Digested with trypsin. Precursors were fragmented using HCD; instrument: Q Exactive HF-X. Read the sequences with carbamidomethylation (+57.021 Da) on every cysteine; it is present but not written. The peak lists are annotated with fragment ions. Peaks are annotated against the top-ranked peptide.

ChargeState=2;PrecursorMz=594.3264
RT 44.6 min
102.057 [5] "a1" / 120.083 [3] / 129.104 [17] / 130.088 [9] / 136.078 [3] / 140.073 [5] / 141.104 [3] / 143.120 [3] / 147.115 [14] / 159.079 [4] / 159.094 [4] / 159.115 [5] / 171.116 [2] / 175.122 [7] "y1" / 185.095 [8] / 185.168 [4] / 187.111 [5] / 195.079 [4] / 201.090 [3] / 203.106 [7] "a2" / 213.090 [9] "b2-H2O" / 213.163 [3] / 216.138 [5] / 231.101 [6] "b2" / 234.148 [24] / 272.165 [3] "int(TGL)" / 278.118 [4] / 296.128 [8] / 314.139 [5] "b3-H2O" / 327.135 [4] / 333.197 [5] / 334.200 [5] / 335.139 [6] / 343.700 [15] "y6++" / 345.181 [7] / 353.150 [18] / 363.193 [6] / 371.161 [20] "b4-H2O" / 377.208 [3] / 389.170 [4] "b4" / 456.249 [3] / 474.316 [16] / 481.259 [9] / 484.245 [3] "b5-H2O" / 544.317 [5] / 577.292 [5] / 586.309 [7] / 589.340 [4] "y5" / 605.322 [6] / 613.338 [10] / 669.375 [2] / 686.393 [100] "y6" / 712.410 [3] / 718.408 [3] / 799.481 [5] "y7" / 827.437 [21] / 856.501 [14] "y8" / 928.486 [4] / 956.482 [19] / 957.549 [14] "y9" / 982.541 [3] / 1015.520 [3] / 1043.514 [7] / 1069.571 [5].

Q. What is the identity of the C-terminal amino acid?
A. That is arginine (R).

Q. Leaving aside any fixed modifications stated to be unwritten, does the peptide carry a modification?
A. Modifications to report: none.

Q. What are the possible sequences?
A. ETTGLPDSVLR, 0.99

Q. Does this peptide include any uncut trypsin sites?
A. Missed sites: 0.

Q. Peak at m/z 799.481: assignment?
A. That peak, m/z 799.481, is y7: the last 7 residues (LPDSVLR), charge 1+.

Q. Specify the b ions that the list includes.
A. b2 and b4.